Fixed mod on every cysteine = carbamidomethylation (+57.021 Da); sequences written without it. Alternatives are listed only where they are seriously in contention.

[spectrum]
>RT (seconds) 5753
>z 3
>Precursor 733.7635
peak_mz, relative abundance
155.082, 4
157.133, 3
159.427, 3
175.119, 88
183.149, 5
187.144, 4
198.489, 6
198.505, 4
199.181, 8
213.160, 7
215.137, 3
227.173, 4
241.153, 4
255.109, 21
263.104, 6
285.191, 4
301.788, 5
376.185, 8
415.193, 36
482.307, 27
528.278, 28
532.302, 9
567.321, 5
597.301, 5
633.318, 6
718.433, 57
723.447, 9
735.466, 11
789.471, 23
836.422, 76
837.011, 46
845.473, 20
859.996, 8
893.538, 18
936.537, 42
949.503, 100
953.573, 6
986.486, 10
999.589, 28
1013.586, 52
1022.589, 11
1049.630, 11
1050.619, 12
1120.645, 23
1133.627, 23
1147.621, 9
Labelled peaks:
m/z 175.119: y1 +R
m/z 482.307: y4 +PPL
m/z 735.466: y6 +PR
m/z 953.573: y8 +FA
m/z 415.193: b3 +(+42.01)-TDR
m/z 528.278: b4 +L
m/z 836.422: b7 +PPN
m/z 949.503: b8 +L
m/z 1133.627: b10 +LA
m/z 567.321: b10^2+
m/z 718.433: y6-NH3
m/z 789.471: y7-NH3
m/z 936.537: y8-NH3
m/z 1049.630: y9-NH3
m/z 1120.645: y10-NH3
m/z 199.181: internal LL-CO
m/z 227.173: internal LL
Putative peptide: (+42.01)-TDRLPPNLLALFAPRPPLR
Certainty: 0.99
Lower-ranked matches: -
PTMs: acetylation on the N-terminus
Formula: C102H167N29O25
Error: -0.1 ppm
Explained intensity: 63%
Bonds covered: 9 of 18
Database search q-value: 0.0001
Taxon: Sordaria macrospora

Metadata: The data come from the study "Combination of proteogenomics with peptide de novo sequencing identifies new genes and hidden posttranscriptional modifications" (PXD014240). organism=Sordaria macrospora. Proteolysis was carried out with trypsin.